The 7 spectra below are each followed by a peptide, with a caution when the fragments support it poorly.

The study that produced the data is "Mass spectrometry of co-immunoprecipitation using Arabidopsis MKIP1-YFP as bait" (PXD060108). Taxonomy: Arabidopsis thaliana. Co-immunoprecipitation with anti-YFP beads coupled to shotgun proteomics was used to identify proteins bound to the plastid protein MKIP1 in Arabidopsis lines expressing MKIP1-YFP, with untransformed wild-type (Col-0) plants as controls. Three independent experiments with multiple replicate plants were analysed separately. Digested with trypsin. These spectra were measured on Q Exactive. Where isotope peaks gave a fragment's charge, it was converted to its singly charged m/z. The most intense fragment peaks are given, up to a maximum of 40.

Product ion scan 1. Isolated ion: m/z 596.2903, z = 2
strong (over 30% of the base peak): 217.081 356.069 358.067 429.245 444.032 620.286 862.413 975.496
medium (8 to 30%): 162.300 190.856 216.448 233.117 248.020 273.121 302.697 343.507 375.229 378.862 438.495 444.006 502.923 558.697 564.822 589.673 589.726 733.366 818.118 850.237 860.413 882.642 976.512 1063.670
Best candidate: SELEISQEEK, 90%
Precursor error: -0.5 ppm | Matched intensity: 30% | Cleavages seen: 4 of 9 | Measured neutral mass: 1190.566 Da
Assigned peaks: 217.081 b2, 620.286 y5, 733.366 y6, 862.413 y7, 975.496 y8

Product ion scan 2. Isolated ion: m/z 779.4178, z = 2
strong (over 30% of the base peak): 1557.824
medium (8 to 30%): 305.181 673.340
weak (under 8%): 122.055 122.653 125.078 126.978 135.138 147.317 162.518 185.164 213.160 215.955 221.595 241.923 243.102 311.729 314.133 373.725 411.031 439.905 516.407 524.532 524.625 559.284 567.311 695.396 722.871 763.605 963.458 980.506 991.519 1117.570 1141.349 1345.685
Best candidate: LVLDHNIADYVSAK, 90%
Precursor error: +0.8 ppm | Matched intensity: 78% | Cleavages seen: 6 of 13 | Measured neutral mass: 1556.821 Da
Assigned peaks: 185.164 a2, 213.160 b2, 305.181 y3, 559.284 y10++, 567.311 y5, 673.340 y12++, 722.871 y13++, 980.506 y9, 991.519 b9, 1117.570 y10, 1345.685 y12, 1557.824 precursor

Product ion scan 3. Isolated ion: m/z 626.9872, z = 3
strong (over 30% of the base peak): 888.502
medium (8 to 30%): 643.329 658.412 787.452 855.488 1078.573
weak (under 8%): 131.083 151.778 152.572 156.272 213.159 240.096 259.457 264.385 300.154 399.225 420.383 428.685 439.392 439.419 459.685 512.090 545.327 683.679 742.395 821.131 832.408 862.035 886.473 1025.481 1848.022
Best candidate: QKDM(+15.99)ATNSVTELVEAVK, 90%
Precursor error: -0.4 ppm | Matched intensity: 54% | Cleavages seen: 4 of 16 | Measured neutral mass: 1877.940 Da
Assigned peaks: 213.159 int(LV), 300.154 int(VEA), 399.225 int(VEAV), 545.327 y5, 658.412 y6, 787.452 y7, 888.502 y8

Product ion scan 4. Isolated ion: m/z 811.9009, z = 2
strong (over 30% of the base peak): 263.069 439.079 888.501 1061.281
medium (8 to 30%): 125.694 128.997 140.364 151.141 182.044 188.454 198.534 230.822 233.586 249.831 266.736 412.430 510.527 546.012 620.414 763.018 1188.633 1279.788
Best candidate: DM(+15.99)ATNSVTELVEAVK, 60%
Measured neutral mass: 1621.787 Da
Assigned peaks: 263.069 b2, 888.501 y8, 1188.633 y11

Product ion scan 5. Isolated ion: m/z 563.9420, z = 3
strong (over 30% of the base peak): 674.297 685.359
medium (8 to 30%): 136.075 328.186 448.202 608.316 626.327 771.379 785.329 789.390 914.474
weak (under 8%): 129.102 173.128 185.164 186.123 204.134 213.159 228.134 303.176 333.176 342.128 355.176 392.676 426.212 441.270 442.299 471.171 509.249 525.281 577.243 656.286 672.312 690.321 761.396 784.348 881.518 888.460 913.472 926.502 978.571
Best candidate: VPAWATYVQPEDEGK, 99%
Precursor error: -0.3 ppm | Matched intensity: 71% | Cleavages seen: 9 of 14 | Measured neutral mass: 1688.804 Da
Assigned peaks: 129.102 y1-H2O, 136.075 immonium Y, 186.123 y2-H2O, 204.134 y2, 228.134 int(VQ), 333.176 y3, 342.128 int(PED), 355.176 int(PAW), 392.676 y7-H2O++, 426.212 int(PAWA), 448.202 y4, 471.171 int(PEDE), 525.281 b5, 577.243 y5, 608.316 b6-H2O, 626.327 b6, 656.286 y6-H2O, 674.297 y6, 690.321 int(PAWATY), 761.396 a7, 771.379 b7-H2O, 784.348 y7-H2O, 785.329 y7-NH3, 789.390 b7, 888.460 b8

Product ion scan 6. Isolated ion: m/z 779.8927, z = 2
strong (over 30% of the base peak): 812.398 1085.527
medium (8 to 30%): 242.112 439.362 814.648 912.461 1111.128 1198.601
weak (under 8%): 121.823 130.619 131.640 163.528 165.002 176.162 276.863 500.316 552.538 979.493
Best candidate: TSATLSSVMTELYR, 90%
Precursor error: -0.0 ppm | Matched intensity: 64% | Cleavages seen: 4 of 13 | Measured neutral mass: 1557.771 Da
Assigned peaks: 242.112 b3-H2O, 812.398 y6, 979.493 b10, 1085.527 y9, 1198.601 y10

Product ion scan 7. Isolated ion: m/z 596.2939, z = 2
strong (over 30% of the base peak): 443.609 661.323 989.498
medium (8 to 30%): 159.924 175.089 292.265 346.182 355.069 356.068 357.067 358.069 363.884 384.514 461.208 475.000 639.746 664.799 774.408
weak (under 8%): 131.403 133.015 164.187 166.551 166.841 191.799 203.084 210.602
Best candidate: MATNLTVDGNR, 99%
Precursor error: +1.6 ppm | Matched intensity: 51% | Cleavages seen: 5 of 10 | Measured neutral mass: 1190.573 Da
Assigned peaks: 175.089 a2, 203.084 b2, 346.182 y3, 461.208 y4, 661.323 y6, 774.408 y7, 989.498 y9